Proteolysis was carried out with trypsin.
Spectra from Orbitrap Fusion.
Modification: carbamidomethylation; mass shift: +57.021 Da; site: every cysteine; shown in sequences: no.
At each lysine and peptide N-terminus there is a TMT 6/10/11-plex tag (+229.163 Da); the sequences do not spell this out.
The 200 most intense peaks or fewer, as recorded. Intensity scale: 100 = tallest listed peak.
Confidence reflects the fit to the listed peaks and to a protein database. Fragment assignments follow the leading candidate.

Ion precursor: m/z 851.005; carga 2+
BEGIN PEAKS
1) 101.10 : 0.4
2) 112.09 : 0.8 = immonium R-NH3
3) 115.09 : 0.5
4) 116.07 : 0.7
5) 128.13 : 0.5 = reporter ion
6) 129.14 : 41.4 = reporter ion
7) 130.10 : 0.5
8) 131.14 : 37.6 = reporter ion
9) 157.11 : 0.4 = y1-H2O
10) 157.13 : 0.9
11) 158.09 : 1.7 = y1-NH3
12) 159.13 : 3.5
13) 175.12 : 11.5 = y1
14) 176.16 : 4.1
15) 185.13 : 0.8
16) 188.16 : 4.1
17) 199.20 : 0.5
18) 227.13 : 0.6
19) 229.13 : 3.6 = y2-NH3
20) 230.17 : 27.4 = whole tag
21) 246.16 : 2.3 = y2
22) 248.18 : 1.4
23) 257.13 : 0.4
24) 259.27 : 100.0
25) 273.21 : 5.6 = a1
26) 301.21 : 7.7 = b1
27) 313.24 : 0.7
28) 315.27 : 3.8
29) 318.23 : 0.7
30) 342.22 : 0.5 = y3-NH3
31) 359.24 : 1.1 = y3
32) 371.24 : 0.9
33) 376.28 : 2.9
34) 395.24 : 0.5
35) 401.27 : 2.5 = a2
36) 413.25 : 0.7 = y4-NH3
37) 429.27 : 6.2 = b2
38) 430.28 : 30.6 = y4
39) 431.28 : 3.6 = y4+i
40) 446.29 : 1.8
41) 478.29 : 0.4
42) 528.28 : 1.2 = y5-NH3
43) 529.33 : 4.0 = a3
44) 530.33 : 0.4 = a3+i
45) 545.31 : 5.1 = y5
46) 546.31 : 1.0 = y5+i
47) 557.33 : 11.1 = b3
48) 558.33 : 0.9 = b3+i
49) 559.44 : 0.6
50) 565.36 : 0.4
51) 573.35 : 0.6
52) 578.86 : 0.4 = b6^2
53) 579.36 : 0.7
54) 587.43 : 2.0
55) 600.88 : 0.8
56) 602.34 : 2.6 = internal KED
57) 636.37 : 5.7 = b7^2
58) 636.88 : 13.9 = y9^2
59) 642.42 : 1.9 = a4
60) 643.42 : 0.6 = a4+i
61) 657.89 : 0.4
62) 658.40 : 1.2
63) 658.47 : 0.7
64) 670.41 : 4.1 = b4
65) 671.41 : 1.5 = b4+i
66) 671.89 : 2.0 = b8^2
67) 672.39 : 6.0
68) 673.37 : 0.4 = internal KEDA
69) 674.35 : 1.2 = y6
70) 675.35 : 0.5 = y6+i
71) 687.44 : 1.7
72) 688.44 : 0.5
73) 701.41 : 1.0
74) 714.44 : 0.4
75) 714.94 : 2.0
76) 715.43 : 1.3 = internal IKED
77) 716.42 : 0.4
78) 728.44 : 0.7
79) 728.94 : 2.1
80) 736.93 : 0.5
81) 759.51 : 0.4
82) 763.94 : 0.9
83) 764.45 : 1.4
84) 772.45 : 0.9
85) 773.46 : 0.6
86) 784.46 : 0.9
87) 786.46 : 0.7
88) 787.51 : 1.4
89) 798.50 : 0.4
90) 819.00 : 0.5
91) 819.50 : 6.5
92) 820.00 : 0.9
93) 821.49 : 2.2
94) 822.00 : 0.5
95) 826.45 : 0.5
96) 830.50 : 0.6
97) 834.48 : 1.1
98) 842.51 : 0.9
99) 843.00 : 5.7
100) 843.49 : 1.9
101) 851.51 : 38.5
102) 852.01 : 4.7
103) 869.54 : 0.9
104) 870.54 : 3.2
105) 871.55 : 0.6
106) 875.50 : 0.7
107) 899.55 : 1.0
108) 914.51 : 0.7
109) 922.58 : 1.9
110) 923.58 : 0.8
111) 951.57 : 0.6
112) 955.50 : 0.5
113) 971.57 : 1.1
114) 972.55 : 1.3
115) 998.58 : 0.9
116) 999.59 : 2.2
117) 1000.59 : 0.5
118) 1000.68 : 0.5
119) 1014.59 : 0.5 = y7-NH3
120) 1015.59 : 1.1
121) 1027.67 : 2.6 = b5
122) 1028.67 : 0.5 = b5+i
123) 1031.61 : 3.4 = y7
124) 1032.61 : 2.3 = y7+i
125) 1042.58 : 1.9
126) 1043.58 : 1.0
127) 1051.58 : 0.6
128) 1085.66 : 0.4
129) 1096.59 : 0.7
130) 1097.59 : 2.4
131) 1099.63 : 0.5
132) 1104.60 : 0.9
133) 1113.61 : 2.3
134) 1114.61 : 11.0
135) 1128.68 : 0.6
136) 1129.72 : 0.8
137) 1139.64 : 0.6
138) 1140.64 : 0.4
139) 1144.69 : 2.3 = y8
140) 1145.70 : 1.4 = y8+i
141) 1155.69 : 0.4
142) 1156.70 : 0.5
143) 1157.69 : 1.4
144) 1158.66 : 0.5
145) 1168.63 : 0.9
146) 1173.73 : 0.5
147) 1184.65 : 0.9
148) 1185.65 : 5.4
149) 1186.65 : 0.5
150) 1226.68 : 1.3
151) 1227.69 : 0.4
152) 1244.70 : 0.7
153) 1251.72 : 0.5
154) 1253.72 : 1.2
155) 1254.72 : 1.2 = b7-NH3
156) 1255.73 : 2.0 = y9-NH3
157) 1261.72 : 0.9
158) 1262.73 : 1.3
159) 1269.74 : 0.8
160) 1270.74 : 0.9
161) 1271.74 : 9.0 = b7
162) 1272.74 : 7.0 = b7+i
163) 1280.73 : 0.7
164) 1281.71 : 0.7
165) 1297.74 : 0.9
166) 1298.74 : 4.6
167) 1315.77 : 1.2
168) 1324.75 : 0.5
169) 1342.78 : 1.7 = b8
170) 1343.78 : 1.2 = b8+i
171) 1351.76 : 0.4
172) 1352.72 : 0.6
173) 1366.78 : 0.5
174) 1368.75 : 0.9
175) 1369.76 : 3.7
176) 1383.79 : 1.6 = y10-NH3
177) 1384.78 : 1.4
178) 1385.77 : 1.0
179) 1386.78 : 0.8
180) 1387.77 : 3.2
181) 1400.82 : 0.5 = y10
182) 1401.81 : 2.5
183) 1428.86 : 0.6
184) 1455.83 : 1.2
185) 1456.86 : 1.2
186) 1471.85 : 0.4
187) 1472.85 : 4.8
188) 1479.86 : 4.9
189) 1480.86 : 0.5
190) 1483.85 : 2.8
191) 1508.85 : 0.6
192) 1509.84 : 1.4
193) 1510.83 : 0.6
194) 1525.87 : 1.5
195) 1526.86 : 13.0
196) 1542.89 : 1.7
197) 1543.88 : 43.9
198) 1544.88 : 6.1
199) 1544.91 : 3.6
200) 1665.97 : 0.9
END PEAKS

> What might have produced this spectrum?
- AQQIKEDAIAR - 99%